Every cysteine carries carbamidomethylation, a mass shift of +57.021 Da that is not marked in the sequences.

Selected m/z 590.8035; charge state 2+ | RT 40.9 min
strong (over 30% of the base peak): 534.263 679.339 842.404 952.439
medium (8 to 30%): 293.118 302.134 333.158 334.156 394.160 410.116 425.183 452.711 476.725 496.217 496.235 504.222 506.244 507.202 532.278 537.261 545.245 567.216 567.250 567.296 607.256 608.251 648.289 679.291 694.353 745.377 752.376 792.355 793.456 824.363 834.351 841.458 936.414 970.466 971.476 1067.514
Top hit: LPQYFNAAEK [0.99]
Modifications: none | Molecular formula: C55H81N13O16 | Theoretical neutral mass: 1179.5924 Da | Precursor error: +0.0 ppm | Explained intensity: 51% | Backbone bonds with an ion: 5 of 9 | Neutral mass: 1179.592 Da
Fragment annotation:
y5: 532.278
y6 +F: 679.339
y7 +Y: 842.404
y8 +Q: 970.466
y9 +P: 1067.514
y9^2+: 534.263
y8-H2O: 952.439
y8-H2O^2+: 476.725
b6-H2O: 745.377
int FNA: 333.158
int YFN: 425.183
int YFNA: 496.217

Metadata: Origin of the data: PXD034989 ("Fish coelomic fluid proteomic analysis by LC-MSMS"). Digestion protease: trypsin. Instrument = timsTOF Pro.